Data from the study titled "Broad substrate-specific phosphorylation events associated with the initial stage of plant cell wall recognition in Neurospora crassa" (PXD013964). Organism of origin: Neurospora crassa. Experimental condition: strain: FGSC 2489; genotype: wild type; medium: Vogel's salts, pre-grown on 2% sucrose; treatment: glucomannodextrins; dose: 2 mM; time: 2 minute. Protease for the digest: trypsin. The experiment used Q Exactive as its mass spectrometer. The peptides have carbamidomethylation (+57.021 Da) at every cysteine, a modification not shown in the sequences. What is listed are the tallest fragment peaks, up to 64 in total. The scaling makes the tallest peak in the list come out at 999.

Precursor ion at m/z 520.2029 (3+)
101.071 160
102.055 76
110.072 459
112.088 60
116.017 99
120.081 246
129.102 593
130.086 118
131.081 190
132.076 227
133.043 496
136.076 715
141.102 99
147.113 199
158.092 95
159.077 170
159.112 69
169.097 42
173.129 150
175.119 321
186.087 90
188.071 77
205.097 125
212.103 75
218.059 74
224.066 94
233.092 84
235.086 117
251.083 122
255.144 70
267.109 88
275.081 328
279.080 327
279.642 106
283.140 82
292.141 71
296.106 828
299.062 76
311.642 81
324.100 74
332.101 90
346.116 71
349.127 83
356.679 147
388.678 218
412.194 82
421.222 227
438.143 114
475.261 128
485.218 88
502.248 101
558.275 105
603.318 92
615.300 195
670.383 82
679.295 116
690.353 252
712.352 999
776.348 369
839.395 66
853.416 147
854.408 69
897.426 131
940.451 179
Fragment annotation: 175.119 [y1 +R] | 485.218 [y3 +YM(+15.99)] | 311.642 [y4^2 +H] | 679.295 [y5 +G] | 776.348 [y6 +P] | 388.678 [y6^2] | 324.100 [b2 +CY] | 438.143 [b3 +N] | 158.092 [y1-17] | 558.275 [y4-64] | 279.642 [y4-64^2] | 615.300 [y5-64] | 712.352 [y6-64] | 356.679 [y6-64^2] | 897.426 [y8-64] | 133.043 [a1] | 296.106 [a2] | 283.140 [GQP internal] | 292.141 [PGH internal] | 332.101 [NCG internal] | 346.116 [CGQ internal] | 101.071 [imm(Q)] | 110.072 [imm(H)] | 112.088 [imm(R-17)] | 136.076 [imm(Y)]
Peptide: CYNCGQPGHYM(+15.99)R (99%)
Mods: oxidation on M11
Monoisotopic mass: 1557.5911 Da
Error: -2.7 ppm
Cleavages seen: 7 of 11